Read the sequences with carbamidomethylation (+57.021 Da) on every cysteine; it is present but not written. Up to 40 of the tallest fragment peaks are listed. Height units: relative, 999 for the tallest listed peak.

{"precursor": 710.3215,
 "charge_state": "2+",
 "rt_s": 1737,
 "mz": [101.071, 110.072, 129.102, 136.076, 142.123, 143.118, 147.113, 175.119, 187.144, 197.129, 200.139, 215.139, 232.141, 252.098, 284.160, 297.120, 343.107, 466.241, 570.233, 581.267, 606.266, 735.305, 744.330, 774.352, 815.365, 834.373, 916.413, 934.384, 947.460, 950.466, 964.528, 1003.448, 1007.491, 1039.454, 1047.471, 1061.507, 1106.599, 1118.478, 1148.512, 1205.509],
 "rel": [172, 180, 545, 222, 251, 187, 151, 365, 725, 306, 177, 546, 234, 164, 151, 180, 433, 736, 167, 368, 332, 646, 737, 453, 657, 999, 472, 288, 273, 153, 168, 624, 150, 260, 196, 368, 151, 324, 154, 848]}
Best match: LTSDSTAYDYAGR - firm, 99%
Chemical formula: C60H90N16O24
Monoisotopic mass: 1418.6314 Da
Error: -2.1 ppm
Matched intensity: 50%
Bonds covered: 10 of 12
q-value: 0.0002
Observed mass: 1418.628 Da
Stretches of unproven order: L1-T2, Y10-A11
Marked peaks: y1 +R 175.119 | y2 +G 232.141 | y4 +YA 466.241 | y5 +D 581.267 | y6 +Y 744.330 | y7 +A 815.365 | y8 +T 916.413 | y9 +S 1003.448 | y10 +D 1118.478 | y11 +S 1205.509 | b2 +LT 215.139 | b2-18 197.129 | b3-18 284.160 | a2 187.144 | imm(Y) 136.076

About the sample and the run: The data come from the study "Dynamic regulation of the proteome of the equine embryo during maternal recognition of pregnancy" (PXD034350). This sample is of Equus caballus origin. Sample details: material: embryo (conceptus). The proteins were cleaved with trypsin. The peptide ions were fragmented by HCD; the mass spectrometer was Q Exactive HF.